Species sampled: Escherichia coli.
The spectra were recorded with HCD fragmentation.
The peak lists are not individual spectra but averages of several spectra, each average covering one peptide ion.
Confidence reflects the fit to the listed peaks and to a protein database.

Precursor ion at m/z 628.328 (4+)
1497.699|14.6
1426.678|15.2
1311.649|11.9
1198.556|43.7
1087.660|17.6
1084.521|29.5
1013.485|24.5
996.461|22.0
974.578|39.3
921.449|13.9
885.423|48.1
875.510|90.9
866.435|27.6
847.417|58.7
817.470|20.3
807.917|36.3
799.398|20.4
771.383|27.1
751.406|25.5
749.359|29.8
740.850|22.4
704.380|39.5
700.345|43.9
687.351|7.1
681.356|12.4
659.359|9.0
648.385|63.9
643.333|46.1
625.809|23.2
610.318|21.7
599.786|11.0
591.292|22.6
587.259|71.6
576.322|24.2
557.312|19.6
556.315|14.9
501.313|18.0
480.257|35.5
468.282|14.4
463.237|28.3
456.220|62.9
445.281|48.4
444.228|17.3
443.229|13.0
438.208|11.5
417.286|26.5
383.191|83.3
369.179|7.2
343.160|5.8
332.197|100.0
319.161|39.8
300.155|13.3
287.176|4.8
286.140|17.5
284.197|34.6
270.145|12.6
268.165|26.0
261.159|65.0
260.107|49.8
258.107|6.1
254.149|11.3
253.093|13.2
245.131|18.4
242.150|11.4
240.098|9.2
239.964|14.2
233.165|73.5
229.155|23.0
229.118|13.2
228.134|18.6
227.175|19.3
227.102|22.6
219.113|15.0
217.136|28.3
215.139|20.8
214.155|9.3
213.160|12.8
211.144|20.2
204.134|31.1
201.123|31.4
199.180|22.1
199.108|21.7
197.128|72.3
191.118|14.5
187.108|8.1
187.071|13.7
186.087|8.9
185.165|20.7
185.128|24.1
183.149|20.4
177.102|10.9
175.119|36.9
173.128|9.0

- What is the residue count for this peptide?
  It contains 23 residues.

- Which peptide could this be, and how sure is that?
  LFAIMQLPVADINAQNAIMHDGK
Match probability: 0.99

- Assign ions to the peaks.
  y_2: 204.134
y_3: 319.161
y_4: 456.220
y_5: 587.259
y_6: 700.345
y_7: 771.383
y_8: 885.423
y_9: 1013.485
y_10: 1084.521
y_11: 1198.556
y_11 2+: 599.786
y_12: 1311.649
y_13: 1426.678
y_14: 1497.699
y_14 2+: 749.359
y_16 2+: 847.417
b_2: 261.159
b_3: 332.197
b_4: 445.281
b_5: 576.322
b_6: 704.380
b_7: 817.470
y_2-NH3: 187.108
y_4-H2O: 438.208
y_9-NH3: 996.461
y_14-NH3 2+: 740.850
b_6-NH3: 687.351
a_2: 233.165
a_4: 417.286
int LP-CO: 183.149
int AI: 185.128
int NA: 186.087
int AD: 187.071
int FA-CO: 191.118
int PV: 197.128
int DI-CO: 201.123
int LP: 211.144
int QL-CO: 214.155
int IM-CO: 217.136
int FA: 219.113
int IN: 228.134
int DI: 229.118
int QL: 242.150
int IM: 245.131
int HD: 253.093
int MQ: 260.107
int PVA: 268.165
int VAD: 286.140
int ADI: 300.155
int DIN: 343.160
int PVAD: 383.191
int AIMQ: 444.228
int FAIM: 463.237
int PVADIN: 610.318

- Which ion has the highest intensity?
  m/z: 332.197 | Ion: b_3 | Description: the first 3 residues (LFA), charge 1+